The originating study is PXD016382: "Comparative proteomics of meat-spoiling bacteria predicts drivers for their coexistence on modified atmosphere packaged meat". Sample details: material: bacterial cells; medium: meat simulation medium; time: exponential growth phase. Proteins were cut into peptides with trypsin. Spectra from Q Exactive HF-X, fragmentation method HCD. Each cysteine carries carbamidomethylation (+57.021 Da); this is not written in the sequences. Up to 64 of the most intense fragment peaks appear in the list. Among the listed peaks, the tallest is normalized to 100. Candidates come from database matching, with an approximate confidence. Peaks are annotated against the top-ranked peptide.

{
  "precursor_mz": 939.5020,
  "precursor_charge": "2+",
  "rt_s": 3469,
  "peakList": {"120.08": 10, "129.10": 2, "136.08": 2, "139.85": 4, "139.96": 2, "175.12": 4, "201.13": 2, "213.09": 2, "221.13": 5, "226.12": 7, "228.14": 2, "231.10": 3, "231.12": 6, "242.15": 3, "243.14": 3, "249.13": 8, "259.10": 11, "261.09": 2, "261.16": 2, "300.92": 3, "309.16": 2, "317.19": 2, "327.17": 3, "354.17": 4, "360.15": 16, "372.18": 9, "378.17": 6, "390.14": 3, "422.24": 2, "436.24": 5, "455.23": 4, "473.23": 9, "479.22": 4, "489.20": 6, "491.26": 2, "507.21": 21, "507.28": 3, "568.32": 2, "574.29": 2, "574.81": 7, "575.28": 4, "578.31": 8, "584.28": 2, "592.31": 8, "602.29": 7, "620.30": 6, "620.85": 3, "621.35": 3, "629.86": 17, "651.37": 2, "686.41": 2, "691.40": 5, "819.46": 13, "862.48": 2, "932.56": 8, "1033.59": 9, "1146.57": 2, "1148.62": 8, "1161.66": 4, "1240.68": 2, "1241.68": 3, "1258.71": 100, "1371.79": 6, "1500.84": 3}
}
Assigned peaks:
* 175.12 = y1 +R
* 436.24 = y4 +GGF
* 507.28 = y5 +A
* 578.31 = y6 +A
* 691.40 = y7 +L
* 819.46 = y8 +Q
* 1033.59 = y10 +TI
* 1161.66 = y11 +Q
* 1258.71 = y12 +P
* 629.86 = y12++
* 1371.79 = y13 +L
* 686.41 = y13++
* 1500.84 = y14 +E
* 249.13 = b2 +FT
* 378.17 = b3 +E
* 507.21 = b4 +E
* 620.30 = b5 +L
* 1241.68 = y12-NH3
* 620.85 = y12-H2O++
* 231.12 = b2-H2O
* 489.20 = b4-H2O
* 602.29 = b5-H2O
* 221.13 = a2
* 479.22 = a4
* 592.31 = a5
* 226.12 = internal PQ
* 242.15 = internal IQ
* 243.14 = internal EL
* 259.10 = internal EE
* 309.16 = internal PQT-H2O
* 327.17 = internal PQT
* 354.17 = internal EEL-H2O
* 372.18 = internal EEL
* 473.23 = internal TEEL
* 568.32 = internal PQTIQ
* 120.08 = immonium F
* 621.35 = y12-H2O++ 13C
ID: FTEELPQTIQLAAGGFR
Certainty: near certain, 99%
Alternatives: nothing close
PTMs: none; Precursor mass error: +11.2 ppm; Matched intensity: 78%; Bond coverage: 12 of 16; Observed mass: 1876.989 Da; Residues whose order the peaks leave open: F1-T2, T8-I9, G14-F16